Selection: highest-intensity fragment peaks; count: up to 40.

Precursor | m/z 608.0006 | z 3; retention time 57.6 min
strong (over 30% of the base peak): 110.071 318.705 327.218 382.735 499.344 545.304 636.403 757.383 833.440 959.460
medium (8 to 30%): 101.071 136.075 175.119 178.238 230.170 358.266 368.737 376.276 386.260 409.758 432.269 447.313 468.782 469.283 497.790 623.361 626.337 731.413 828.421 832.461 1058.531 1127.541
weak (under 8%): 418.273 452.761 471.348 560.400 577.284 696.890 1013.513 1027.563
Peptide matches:
1) (tmt)-GVLHQVMAPDGEALR (99%)
Molecular formula: C76[13C]4H133N22[15N]O23S
Calculated monoisotopic mass: 1820.9770 Da
Precursor error: +1.6 ppm
Bonds covered: 9 of 14
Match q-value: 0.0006
From protein: J domain-containing protein (DNAJC11, A0ABI8A345)
Position in protein: 552-566
Organism: Felis catus
Order taken from the database: G1-V2, P9-D10, G11-L14
Identified fragments: 101.071 is imm(Q), 110.071 is imm(H), 175.119 is y1, 230.170 is cleaved tag, 318.705 is b4^2+, 358.266 is a2, 382.735 is b5^2+, 386.260 is b2, 432.269 is b6^2+, 471.348 is a3, 497.790 is b7^2+, 499.344 is b3, 545.304 is y5, 636.403 is b4, 757.383 is y7, 828.421 is y8, 959.460 is y9, 1058.531 is y10

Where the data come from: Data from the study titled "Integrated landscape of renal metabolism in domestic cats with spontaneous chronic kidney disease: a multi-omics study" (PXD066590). The sample was obtained from Felis catus. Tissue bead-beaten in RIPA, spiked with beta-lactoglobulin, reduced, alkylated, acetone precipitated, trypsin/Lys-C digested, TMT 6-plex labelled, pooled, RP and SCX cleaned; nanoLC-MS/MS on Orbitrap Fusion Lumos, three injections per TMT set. Conditions of this sample: material: kidney medulla. Digest: trypsin. The peptides were measured on Orbitrap Fusion Lumos.